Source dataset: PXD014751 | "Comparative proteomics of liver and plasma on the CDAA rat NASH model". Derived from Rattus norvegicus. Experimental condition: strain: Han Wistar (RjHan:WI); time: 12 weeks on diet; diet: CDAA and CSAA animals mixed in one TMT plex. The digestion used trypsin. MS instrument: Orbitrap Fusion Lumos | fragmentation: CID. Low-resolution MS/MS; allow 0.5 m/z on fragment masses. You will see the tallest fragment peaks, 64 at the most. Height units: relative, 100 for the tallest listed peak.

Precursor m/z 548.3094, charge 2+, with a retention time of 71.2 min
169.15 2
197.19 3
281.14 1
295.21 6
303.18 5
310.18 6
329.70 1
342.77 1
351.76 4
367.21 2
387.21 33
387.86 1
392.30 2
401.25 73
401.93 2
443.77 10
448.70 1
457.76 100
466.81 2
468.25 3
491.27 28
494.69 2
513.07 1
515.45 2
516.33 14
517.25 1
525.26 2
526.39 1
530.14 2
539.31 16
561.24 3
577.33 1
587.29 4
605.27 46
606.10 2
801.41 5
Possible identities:
1) (tmt)-HTHPVLY (prob. 99%)
Monoisotopic mass: 1094.6076 Da | Backbone bonds with an ion: 5 of 6 | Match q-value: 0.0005 | From protein: Sulfotransferase 1A1 (Sult1a1, P17988) | Taxon: Rattus norvegicus | Measured neutral mass: 1094.604 Da | Specificity: one end was not made by the enzyme | Order not fixed by the main ion series: H1-T2
Marked peaks:
169.15 2 n/a
197.19 3 n/a
281.14 1 n/a
295.21 6 y_2+
303.18 5 n/a
310.18 6 n/a
329.70 1 n/a
342.77 1 n/a
351.76 4 b_4++
367.21 2 n/a
387.21 33 n/a
387.86 1 n/a
392.30 2 n/a
401.25 73 b_5++
401.93 2 n/a
443.77 10 n/a
448.70 1 n/a
457.76 100 b_6++
466.81 2 n/a
468.25 3 b_2+
491.27 28 y_4+
494.69 2 n/a
513.07 1 n/a
515.45 2 n/a
516.33 14 n/a
517.25 1 n/a
525.26 2 n/a
526.39 1 n/a
530.14 2 n/a
539.31 16 prec-H2O++
561.24 3 n/a
577.33 1 n/a
587.29 4 b_3-H2O+
605.27 46 b_3+
606.10 2 b_3+ isotope
801.41 5 b_5+